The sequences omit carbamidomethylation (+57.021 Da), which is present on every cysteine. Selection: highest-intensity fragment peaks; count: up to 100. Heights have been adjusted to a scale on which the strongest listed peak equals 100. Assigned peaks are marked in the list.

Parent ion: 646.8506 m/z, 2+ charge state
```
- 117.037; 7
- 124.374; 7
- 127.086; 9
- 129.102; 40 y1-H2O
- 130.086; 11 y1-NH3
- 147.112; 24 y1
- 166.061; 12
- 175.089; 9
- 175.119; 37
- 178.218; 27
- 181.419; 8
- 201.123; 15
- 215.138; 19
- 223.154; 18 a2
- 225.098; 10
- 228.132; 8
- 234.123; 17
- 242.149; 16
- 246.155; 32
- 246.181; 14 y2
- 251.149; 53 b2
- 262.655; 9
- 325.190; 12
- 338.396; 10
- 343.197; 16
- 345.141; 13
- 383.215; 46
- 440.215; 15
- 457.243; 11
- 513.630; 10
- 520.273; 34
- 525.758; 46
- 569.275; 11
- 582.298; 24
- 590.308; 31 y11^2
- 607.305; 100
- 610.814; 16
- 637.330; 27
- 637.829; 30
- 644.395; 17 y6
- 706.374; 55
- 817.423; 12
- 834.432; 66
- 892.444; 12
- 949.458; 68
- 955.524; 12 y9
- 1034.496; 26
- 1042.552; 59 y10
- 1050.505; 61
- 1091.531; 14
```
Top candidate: LHSSSHPTSIVK
Certainty: 99%
Could also be: none close
Modifications: none | Elemental formula: C56H93N17O18 | Monoisotopic mass: 1291.6884 Da | Share of listed intensity explained: 22% | Cleavages seen: 6 of 11 | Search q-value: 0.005 | Source protein: Ubiquitin carboxyl-terminal hydrolase 33 (USP33, Q8TEY7) | Protein positions: 518-529 | Organism: Homo sapiens | Measured neutral mass: 1291.687 Da

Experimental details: The sample analysed here came from Homo sapiens. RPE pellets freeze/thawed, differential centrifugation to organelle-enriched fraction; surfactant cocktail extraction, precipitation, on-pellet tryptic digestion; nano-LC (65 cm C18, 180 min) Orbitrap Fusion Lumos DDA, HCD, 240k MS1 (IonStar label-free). Peptides were produced with trypsin as the protease. Spectrometer: Orbitrap Fusion Lumos.